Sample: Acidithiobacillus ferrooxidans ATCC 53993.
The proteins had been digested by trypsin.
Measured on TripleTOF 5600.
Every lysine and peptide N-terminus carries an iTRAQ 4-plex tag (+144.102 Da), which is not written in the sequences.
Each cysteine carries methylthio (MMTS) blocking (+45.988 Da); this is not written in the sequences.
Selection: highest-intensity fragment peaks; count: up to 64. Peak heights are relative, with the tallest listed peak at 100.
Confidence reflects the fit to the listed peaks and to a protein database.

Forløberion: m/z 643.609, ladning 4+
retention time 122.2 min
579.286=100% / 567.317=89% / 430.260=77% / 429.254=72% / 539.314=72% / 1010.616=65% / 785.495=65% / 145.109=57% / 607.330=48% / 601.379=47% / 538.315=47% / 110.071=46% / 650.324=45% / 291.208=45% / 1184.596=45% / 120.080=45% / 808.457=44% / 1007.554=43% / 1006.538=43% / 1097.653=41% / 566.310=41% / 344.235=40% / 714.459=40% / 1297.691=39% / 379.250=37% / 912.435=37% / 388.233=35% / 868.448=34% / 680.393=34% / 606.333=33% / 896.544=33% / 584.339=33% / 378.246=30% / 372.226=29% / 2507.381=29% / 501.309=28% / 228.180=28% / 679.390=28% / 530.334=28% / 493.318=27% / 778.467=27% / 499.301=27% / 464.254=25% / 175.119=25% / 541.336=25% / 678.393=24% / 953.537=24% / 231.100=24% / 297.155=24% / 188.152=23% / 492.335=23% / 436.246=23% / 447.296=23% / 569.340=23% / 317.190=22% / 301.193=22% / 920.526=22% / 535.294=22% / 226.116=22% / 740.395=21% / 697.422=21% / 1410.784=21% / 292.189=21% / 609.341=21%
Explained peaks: 175.119 y1 +R, 778.467 y5, 317.190 b2 +AT, 464.254 b3 +F, 579.286 b4 +D, 650.324 b5 +A, 912.435 b7 +FD, 1184.596 b8 +K, 1297.691 b9 +L, 1410.784 b10 +I, 1010.616 y8-CH4SO, 1097.653 y9-CH4SO, 740.395 b11-H2O++, 188.152 a1, 297.155 int. PQA, 501.309 int. DKL, 535.294 int. FDK, 606.333 int. AFDK, 120.080 imm F, 145.109 intact tag
Plausible peptides: {"ATFDAFDKLISPQAIAM[+15.9949]KR": "99%"}
Mods: oxidation on M17
Calculated mass: 2570.4256 Da
Matched intensity: 32%
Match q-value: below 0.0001
Protein's organism: Acidithiobacillus ferrooxidans
Neutral mass: 2570.407 Da
Order not shown by the fragments: A1-T2, F6-D7, S11-A14, I15-K18